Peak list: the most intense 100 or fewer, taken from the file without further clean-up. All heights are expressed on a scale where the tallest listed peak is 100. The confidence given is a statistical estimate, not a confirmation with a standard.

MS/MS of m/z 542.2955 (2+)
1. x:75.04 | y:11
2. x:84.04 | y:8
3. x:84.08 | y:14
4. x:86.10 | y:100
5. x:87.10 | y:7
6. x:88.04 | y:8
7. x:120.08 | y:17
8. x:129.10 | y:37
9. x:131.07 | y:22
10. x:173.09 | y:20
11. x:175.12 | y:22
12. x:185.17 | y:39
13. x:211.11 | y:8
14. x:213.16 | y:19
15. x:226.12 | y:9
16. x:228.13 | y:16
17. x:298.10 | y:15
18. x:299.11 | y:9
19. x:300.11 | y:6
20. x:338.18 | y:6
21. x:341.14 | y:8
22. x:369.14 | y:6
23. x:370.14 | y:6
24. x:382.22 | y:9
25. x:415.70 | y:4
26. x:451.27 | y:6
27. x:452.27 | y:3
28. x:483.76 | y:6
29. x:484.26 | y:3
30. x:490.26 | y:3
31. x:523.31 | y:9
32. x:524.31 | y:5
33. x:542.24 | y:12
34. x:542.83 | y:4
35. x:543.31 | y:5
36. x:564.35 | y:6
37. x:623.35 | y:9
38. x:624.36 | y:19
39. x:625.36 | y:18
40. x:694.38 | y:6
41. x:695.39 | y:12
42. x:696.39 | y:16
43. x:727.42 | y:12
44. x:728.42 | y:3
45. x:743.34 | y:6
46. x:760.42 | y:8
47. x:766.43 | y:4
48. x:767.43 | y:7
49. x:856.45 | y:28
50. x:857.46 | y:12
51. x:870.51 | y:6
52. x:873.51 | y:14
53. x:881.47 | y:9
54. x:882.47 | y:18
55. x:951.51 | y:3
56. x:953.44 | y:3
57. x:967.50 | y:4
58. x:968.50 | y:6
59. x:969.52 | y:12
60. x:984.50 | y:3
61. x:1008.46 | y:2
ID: VQEYILYR (confident, 99%)
Molecular formula: C51H78N12O14; Monoisotopic mass: 1082.5760 Da; Explained intensity: 35%; Cleavages seen: 7 of 7; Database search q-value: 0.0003; Source protein: SNF2 helicase, putative (PF3D7_0624600, C6KT82); Location: 2586-2593; Organism: Plasmodium falciparum; Measured neutral mass: 1082.576 Da; Residues the ladder does not order: none
Marked peaks: y1 = 175.12, y2 = 338.18, y3 = 451.27, y4 = 564.35, y5 = 727.42, y6 = 856.45, y7 = 984.50, b2 = 228.13, y7-NH3 = 967.50, y7-H2O++ = 483.76, b2-NH3 = 211.11, E-H2O immonium = 84.04, L/I immonium = 86.10, L/I immonium iso1 = 87.10, y3 iso1 = 452.27, y7-H2O++ iso1 = 484.26, y5 iso1 = 728.42, y6 iso1 = 857.46

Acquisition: Organism(s): Plasmodium falciparum 3D7. The sample: strain: 3D7. The peptides result from digestion with trypsin. The instrument was Q Exactive HF-X, and the fragmentation method was HCD.